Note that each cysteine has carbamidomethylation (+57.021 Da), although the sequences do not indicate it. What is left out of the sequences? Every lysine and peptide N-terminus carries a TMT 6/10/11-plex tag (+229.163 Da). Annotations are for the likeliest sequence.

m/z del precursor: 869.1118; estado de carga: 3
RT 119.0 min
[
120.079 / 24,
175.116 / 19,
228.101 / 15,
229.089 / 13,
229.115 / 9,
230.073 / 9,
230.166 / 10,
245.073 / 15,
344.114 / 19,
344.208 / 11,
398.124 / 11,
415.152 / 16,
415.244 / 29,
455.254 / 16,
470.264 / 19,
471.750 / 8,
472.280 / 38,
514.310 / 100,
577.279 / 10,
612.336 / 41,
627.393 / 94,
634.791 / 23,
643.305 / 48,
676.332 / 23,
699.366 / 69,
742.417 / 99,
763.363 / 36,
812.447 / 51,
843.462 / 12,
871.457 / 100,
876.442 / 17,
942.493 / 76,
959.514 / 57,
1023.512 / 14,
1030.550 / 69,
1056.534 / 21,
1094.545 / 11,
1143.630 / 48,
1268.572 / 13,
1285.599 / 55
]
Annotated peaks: 514.310 b3 | 871.457 b6 | 742.417 b5 | 627.393 b4 | 942.493 b7 | 699.366 y7-CH4SO | 1030.550 y10-CH4SO | 959.514 y9-CH4SO | 1285.599 b10 | 812.447 y8-CH4SO | 1143.630 y11-CH4SO | 612.336 y6-CH4SO | 472.280 y4 | 763.363 y7 | 415.244 b2 | 120.079 imm. F | 676.332 y6 | 1056.534 b8 | 175.116 y1 | 344.114 int. NND | 876.442 y8 | 455.254 y4-NH3 | 415.152 int. ANND | 245.073 int. DE | 1023.512 y9 | 229.089 int. NN | 1268.572 b10-NH3 | 843.462 a6 | 1094.545 y10 | 344.208 b1 | 230.166 cleaved tag | 230.073 int. ND | 229.115 int. LD
Rank 1: NAVLDEANNDILAFLSGM(ox)PVTR
Probability correct: 99%
PTMs: oxidation on M18
Elemental formula: C110[13C]4H186N29[15N]O37S
Matched intensity: 90%
Cleavages seen: 16 of 21
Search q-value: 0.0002
Source protein: Diacylglycerol lipase-alpha (Dagla, Q6WQJ1)
Observed mass: 2604.314 Da

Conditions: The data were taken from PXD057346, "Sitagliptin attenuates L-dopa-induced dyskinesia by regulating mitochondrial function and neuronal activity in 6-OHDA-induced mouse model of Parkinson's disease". Organism of origin: Mus musculus. Digestion enzyme: trypsin. Precursors were fragmented using HCD; instrument: Orbitrap Exploris 240.